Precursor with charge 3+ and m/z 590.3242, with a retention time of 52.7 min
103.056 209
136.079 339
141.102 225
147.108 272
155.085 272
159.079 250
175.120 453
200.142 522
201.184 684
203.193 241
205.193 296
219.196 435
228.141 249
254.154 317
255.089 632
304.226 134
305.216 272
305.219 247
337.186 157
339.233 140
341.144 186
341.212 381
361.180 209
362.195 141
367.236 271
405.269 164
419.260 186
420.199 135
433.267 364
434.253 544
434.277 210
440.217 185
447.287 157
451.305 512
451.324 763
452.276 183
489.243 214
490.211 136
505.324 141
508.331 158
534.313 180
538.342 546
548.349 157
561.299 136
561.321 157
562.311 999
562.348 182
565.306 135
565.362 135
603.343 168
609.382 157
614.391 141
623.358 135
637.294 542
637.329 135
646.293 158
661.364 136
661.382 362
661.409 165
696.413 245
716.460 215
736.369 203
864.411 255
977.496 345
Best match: [iTRAQ8plex]-QLLGFFIPENMR
ID confidence: 0.90
Also possible: -
Formula: C75[13C]7H129N20[15N]O20S; Precursor error: -8.0 ppm; Share of listed intensity explained: 8%; Bond coverage: 5 of 11; Stretches of unproven order: L2-G4, F5-I7, P8-E9, N10-M11
Fragment matches: 175.120 (y1), 433.267 (b1), 716.460 (b4), 405.269 (a1), 646.293 (y5), 420.199 (y3)

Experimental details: The sample under study is from Arachis hypogaea. Recorded for this sample: run type: fraction series; material: shell; extract: high-pH reversed-phase peptide fraction; itraq channels: mixed treatment conditions. The proteins had been digested by trypsin. These spectra were measured on TripleTOF 5600.